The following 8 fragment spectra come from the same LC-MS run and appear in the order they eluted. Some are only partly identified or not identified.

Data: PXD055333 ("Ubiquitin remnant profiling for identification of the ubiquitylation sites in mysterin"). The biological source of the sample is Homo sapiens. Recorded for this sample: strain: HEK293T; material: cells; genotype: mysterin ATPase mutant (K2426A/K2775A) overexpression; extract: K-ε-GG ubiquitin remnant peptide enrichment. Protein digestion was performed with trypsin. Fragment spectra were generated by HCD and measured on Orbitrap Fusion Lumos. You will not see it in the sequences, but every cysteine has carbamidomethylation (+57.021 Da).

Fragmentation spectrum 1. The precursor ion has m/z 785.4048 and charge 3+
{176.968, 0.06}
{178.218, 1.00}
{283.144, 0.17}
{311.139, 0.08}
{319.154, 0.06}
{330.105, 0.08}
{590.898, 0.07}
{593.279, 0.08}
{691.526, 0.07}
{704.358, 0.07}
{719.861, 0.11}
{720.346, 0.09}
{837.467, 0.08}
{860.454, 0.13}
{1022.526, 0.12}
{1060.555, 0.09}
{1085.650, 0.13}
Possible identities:
#1 YFSEADK[GG]IKVAQGVSGAVQDK	0.35
#2 YFSEADKIK[GG]VAQGVSGAVQDK	0.25
#3 none of these	0.40
The site of the modification is ambiguous.
Precursor neutral mass: 2353.193 Da
Peak labels (best match): a2 283.144; y9 860.454; y19 2+ 1022.526; b2 311.139; y7 704.358

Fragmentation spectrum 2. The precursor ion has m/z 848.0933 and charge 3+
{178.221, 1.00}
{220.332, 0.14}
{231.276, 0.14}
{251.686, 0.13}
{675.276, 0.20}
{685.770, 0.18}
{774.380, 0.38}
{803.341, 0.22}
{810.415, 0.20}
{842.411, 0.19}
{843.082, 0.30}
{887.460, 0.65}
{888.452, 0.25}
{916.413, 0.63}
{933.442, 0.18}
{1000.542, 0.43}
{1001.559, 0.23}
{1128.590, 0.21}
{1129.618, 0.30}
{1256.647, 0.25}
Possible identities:
#1 [Gln->pyro-Glu]-QRYEDQLK[GG]QQQLLNEENLR	0.90
Share of listed intensity explained: 54% | Backbone bonds with an ion: 8 of 18 | Precursor neutral mass: 2541.258 Da
Peak labels: y7 887.460; b7 916.413; y8 1000.542; y6 774.380; y10 1256.647; b6 803.341; y9 1128.590; b5 675.276; precursor-NH3 3+ 842.411; b14-NH3 2+ 933.442

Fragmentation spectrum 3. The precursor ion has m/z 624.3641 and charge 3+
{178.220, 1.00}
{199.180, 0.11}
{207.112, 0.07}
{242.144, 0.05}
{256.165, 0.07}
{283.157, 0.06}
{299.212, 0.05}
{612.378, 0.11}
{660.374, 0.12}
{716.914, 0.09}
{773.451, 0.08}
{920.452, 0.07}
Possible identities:
#1 FSK[GG]SQLDIIIHSLKK	0.55
#2 none of these	0.45
Precursor neutral mass: 1870.070 Da
Peak labels: y5 612.378; a2 207.112; b7 920.452

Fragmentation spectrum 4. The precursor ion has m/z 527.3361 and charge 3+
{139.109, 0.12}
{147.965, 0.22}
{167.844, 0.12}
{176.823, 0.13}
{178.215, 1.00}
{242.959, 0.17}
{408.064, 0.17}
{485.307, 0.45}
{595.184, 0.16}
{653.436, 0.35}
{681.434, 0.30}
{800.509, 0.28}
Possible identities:
#1 K[GG]AIIIFVPVPQLK	0.90
Share of listed intensity explained: 40% | Backbone bonds with an ion: 4 of 12 | Source protein: Small ribosomal subunit protein eS7 (RPS7, P62081) | Precursor neutral mass: 1578.986 Da
Peak labels: y4 485.307; b5 653.436; y6 681.434; b6 800.509

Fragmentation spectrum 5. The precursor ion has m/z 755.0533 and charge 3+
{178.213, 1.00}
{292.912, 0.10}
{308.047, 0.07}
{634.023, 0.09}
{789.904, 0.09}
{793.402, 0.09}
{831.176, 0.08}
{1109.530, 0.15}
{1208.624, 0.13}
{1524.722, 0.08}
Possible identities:
#1 AGAASLDVIQEVEYVK[GG]EEAK	0.50
#2 AGAASLDVIQEVEYVKEEAK[GG]	0.10
#3 none of these	0.40
The site of the modification is ambiguous.
Precursor neutral mass: 2262.138 Da
Peak labels (best match): y8 1109.530; y9 1208.624; y12 2+ 789.904

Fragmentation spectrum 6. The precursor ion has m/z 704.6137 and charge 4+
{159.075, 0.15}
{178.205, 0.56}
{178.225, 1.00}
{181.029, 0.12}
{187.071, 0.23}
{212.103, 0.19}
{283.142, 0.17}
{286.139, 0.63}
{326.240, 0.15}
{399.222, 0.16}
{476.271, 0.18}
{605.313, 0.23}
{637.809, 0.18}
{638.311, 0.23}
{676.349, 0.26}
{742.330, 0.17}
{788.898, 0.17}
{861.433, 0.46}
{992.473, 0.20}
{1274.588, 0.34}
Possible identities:
#1 DAVLLVFANK[GG]QDLPNAMNAAEITDK	0.90
Share of listed intensity explained: 65% | Backbone bonds with an ion: 9 of 24 | Precursor neutral mass: 2814.426 Da
Peak labels: b3 286.139; y8 861.433; y12 1274.588; y6 676.349; y5 605.313; y12 2+ M+1 638.311; b2 187.071; y9 992.473; internal PN 212.103; y4 476.271; y12 2+ 637.809; internal PNA 283.142; b4 399.222; a2 159.075; internal VLL 326.240

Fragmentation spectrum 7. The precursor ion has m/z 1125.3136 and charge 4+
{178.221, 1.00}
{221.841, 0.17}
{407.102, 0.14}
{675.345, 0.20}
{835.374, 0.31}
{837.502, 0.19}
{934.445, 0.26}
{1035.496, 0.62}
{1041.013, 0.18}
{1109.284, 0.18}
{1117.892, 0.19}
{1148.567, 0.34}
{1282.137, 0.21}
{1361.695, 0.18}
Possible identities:
#1 IMGESSLAPGTLPKPSVK[GG]FEQSDLEAFYNVITVCGTNEVR	0.30
#2 IMGESSLAPGTLPK[GG]PSVKFEQSDLEAFYNVITVCGTNEVR	0.30
#3 none of these	0.40
The site of the modification is ambiguous.
Precursor neutral mass: 4497.225 Da
Peak labels (best match): y9 1035.496; y10 1148.567; y7 835.374; y8 934.445; y6 675.345; y12 1361.695

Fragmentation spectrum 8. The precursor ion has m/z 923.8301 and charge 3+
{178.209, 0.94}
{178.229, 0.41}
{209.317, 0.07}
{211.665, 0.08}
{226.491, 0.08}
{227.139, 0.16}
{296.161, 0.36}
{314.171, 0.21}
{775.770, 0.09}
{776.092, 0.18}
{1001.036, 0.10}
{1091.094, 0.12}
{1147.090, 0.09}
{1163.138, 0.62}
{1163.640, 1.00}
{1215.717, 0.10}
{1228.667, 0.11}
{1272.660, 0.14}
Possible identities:
#1 [Acetyl]-ALSMPLNGLK[GG]EEDKEPLIELFVK	0.35
#2 [Acetyl]-ALSMPLNGLKEEDKEPLIELFVK[GG]	0.15
#3 [Acetyl]-ALSMPLNGLKEEDK[GG]EPLIELFVK	0.10
#4 none of these	0.40
The site of the modification is ambiguous.
Precursor neutral mass: 2768.468 Da
Peak labels (best match): b10-H2O 1163.640; y19 2+ 1163.138; b3-H2O 296.161; b3 314.171; b2 227.139; y20 2+ 1228.667; y16 2+ 1001.036; y10 1215.717